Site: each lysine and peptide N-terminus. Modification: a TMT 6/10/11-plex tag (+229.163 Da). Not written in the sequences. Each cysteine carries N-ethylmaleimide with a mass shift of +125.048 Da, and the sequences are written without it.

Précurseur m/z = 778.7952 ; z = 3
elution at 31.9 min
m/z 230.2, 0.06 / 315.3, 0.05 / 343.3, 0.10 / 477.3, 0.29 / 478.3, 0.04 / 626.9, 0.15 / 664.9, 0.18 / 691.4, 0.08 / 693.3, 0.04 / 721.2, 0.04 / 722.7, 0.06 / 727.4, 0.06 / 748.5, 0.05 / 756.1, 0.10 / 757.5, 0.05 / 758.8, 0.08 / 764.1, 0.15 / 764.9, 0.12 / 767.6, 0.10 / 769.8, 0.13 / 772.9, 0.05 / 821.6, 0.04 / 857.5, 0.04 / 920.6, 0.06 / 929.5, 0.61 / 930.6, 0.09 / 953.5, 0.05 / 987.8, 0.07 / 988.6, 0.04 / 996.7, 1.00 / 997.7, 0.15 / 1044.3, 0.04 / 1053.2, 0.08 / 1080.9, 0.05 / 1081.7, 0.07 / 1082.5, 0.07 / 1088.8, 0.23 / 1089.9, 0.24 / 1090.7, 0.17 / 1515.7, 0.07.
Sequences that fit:
1. IPKPSRDELFTDTK	99%
PTMs: only the fixed ones | Formula: C97[13C]12H179N22[15N]3O30 | Precursor error: +3.2 ppm | Matched intensity: 58% | Bond coverage: 6 of 13 | Protein: Carnitine O-palmitoyltransferase 2, mitochondrial (Cpt2, P52825) | Residues: 226-239 | Measured neutral mass: 2333.364 Da
Fragment assignments:
m/z 230.2, 0.06 = ? / 315.3, 0.05 = a(1)+ / 343.3, 0.10 = b(1)+ / 477.3, 0.29 = y(2)+ / 478.3, 0.04 = y(2)+ 13C / 626.9, 0.15 = b(7)++ / 664.9, 0.18 = y(13)+++ / 691.4, 0.08 = b(8)++ / 693.3, 0.04 = y(4)+ / 721.2, 0.04 = y(10)++ / 722.7, 0.06 = ? / 727.4, 0.06 = ? / 748.5, 0.05 = ? / 756.1, 0.10 = ? / 757.5, 0.05 = ? / 758.8, 0.08 = ? / 764.1, 0.15 = ? / 764.9, 0.12 = ? / 767.6, 0.10 = ? / 769.8, 0.13 = y(11)++ or a(3)+ / 772.9, 0.05 = parent-H2O+++ / 821.6, 0.04 = b(10)++ / 857.5, 0.04 = ? / 920.6, 0.06 = b(12)-H2O++ / 929.5, 0.61 = b(12)++ / 930.6, 0.09 = ? / 953.5, 0.05 = y(6)+ / 987.8, 0.07 = y(13)-H2O++ / 988.6, 0.04 = ? / 996.7, 1.00 = y(13)++ / 997.7, 0.15 = ? / 1044.3, 0.04 = ? / 1053.2, 0.08 = ? / 1080.9, 0.05 = ? / 1081.7, 0.07 = ? / 1082.5, 0.07 = ? / 1088.8, 0.23 = ? / 1089.9, 0.24 = ? / 1090.7, 0.17 = ? / 1515.7, 0.07 = ?.

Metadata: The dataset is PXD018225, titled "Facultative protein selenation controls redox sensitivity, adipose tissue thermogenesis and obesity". The analysed material came from Mus musculus. The enzyme used for digestion was trypsin. Fragmentation was carried out by CID, with LTQ Orbitrap Velos as the instrument. MS2 resolution: low (0.5 m/z tolerance).